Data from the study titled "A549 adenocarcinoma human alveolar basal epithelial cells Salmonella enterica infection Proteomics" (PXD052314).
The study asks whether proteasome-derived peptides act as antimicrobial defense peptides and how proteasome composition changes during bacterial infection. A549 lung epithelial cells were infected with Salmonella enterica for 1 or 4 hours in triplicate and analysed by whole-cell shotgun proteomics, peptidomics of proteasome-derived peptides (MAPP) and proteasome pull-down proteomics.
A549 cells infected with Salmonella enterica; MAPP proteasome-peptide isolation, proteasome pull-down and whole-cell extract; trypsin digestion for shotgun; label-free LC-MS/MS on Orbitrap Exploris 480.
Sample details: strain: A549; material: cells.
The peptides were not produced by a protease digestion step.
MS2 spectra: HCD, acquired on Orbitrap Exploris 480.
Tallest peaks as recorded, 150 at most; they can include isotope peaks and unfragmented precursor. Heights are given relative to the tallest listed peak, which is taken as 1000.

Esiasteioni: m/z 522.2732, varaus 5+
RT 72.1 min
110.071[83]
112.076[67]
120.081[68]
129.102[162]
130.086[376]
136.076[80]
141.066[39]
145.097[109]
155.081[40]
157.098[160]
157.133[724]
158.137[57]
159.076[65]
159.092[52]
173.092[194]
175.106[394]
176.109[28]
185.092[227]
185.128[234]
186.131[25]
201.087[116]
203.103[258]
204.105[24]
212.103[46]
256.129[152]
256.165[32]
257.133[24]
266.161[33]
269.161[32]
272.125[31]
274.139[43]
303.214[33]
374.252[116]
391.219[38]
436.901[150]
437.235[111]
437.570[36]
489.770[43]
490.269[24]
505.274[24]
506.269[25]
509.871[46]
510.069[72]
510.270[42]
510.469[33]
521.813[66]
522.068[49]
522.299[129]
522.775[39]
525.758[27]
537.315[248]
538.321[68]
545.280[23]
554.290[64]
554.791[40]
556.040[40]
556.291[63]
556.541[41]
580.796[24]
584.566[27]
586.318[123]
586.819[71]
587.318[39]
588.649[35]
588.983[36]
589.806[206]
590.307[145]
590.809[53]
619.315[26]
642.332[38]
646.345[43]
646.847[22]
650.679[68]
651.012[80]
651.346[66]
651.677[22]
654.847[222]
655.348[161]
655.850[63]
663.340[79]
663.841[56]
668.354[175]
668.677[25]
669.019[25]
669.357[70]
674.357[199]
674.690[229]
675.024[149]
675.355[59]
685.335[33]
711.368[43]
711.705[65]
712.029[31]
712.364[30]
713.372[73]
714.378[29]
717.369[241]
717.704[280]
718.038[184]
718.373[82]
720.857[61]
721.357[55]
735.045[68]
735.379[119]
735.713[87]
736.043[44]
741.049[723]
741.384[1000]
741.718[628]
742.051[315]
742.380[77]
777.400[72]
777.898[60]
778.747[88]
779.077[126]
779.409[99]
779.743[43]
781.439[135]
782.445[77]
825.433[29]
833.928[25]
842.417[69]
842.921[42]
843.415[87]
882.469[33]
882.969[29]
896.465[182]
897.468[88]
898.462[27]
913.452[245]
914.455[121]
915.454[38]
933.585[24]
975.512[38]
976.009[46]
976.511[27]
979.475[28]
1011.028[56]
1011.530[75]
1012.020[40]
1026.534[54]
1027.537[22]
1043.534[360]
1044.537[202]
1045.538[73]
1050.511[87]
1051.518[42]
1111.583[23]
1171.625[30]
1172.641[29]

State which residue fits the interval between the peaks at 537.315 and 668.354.
The spacing of 131.039 matches methionine (M), whose residue mass is 131.040.

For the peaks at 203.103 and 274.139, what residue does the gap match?
They sit 71.036 apart, and that matches alanine (A) (residue mass 71.037).

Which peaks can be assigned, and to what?
y2 303.214, y3 374.252, y4 537.315, y4++ 269.161, y5 668.354, y6 781.439, y6++ 391.219, y7 896.465, y8 1043.534, y9 1171.625, y9++ 586.318, y10++ 654.847, y10+++ 436.901, y14++ 882.469, y14+++ 588.649, y15++ 975.512, y15+++ 650.679, y16++ 1011.028, y16+++ 674.357, y17+++ 717.369, y18+++ 741.049, y19+++ 778.747, b2 203.103, b3 274.139, b2-H2O 185.092, b3-H2O 256.129, a2 175.106, int TA-CO 145.097, int TA-H2O 155.081, int AI-CO 157.133, int TA 173.092, int AI 185.128, int AE 201.087, int AIA 256.165, int HK 266.161, int AEA 272.125, imm(H) 110.071, imm(F) 120.081, imm(Y) 136.076, imm(W) 159.092, int AI-CO iso1 158.137, a2 iso1 176.109, int AI iso1 186.131, b2 iso1 204.105, b3-H2O iso1 257.133, y10+++ iso1 437.235, y10+++ iso2 437.570, y4 iso1 538.321, y9++ iso1 586.819, y9++ iso2 587.318, y14+++ iso1 588.983, y15+++ iso1 651.012, y15+++ iso2 651.346, y15+++ iso3 651.677, y10++ iso1 655.348, y10++ iso2 655.850, y5 iso1 669.357, y16+++ iso1 674.690, y16+++ iso2 675.024, y16+++ iso3 675.355, y17+++ iso1 717.704, y17+++ iso2 718.038, y17+++ iso3 718.373, y18+++ iso1 741.384, y18+++ iso2 741.718, y18+++ iso3 742.051, y19+++ iso1 779.077, y19+++ iso2 779.409, y19+++ iso3 779.743, y6 iso1 782.445, y14++ iso1 882.969, y7 iso1 897.468, y15++ iso1 976.009, y15++ iso2 976.511, y16++ iso1 1011.530, y8 iso1 1044.537, y8 iso2 1045.538

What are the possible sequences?
TTAIAEAWARLDHKFDLMYAKR (confidence 90%)

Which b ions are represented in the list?
b2 and b3.